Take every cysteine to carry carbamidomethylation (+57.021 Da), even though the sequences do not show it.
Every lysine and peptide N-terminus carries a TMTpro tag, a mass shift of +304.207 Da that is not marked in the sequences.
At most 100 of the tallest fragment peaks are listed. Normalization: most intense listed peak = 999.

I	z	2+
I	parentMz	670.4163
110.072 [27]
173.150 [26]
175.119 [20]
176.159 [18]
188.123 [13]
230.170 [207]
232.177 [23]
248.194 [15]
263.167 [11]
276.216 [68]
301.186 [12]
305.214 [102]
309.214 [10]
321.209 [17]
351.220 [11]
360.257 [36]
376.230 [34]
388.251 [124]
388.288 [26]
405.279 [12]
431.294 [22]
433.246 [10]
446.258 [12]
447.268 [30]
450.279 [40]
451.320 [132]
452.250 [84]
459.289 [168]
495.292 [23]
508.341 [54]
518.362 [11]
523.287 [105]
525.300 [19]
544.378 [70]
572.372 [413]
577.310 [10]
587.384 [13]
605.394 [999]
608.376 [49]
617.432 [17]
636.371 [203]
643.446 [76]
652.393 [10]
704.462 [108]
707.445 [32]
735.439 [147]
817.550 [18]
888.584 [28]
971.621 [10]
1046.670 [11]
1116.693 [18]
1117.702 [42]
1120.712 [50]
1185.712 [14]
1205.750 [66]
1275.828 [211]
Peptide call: M(ox)ALVPGK - confident, 99%
Theoretical neutral mass: 1338.8190 Da
Precursor mass error: -0.7 ppm
Explained intensity: 65%
Backbone bonds with an ion: 6 of 6
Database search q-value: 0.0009
Protein: Leucine--tRNA ligase, mitochondrial (LARS2, Q15031)
Position in protein: 333-339
Species: Homo sapiens
Order not shown by the fragments: none
Fragment matches:
cleaved tag 305.214
y1 451.320
b1 452.250
b2-CH4SO 459.289
a2 495.292
y2 508.341
b2 523.287
b3-CH4SO 572.372
y3-H2O 587.384
y3 605.394
a3 608.376
b3 636.371
y4 704.462
a4 707.445
b4 735.439
y5 817.550
y6 888.584

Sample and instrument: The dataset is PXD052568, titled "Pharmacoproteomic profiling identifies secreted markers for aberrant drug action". Taxonomy: Homo sapiens. Experimental condition: strain: HepaRG. Protease for the digest: trypsin.